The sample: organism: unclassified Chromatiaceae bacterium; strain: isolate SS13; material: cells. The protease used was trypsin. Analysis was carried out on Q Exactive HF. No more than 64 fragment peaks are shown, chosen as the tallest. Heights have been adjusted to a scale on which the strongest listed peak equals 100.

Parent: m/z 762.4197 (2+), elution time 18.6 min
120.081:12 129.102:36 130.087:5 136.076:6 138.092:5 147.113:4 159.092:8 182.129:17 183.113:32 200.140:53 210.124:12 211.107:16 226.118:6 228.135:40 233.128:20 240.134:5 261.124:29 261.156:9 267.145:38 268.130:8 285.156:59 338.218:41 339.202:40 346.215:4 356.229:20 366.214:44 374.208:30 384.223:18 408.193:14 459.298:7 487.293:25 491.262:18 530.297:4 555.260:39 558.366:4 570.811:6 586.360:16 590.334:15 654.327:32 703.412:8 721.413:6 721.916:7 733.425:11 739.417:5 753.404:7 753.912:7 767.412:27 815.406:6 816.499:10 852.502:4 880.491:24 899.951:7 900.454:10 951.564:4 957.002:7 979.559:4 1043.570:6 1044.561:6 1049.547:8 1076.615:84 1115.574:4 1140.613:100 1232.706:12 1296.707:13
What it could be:
1. QVGVPYIIVFM[Oxidation]NK, 99%
Modified residues: oxidation on M11
Elemental formula: C72H114N16O18S
Matched intensity: 79%
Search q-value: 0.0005
Ions assigned: imm F = 120.081, y1-H2O = 129.102, y1-NH3 = 130.087, imm Y = 136.076, y1 = 147.113, a2 = 200.140, b2-H2O = 210.124, b2-NH3 = 211.107, b2 = 228.135, int. PY-CO = 233.128, int. PY = 261.124, y2 = 261.156, b3-H2O = 267.145, b3-NH3 = 268.130, b3 = 285.156, a4 = 356.229, b4-H2O = 366.214, int. PYI = 374.208, b4 = 384.223, y3 = 408.193, int. PYII = 487.293, y4-CH4SO = 491.262, y4 = 555.260, y9++ = 570.811, int. PYIIV = 586.360, y5-CH4SO = 590.334, y5 = 654.327, y6-CH4SO = 703.412, int. PYIIVF = 733.425, b7-H2O = 739.417, precursor-NH3++ = 753.912, y6 = 767.412, y7-CH4SO = 816.499, b8-H2O = 852.502, y7 = 880.491, b9-H2O = 951.564, y8-CH4SO = 979.559, y9-CH4SO = 1076.615, y9 = 1140.613, y11-CH4SO = 1232.706, y11 = 1296.707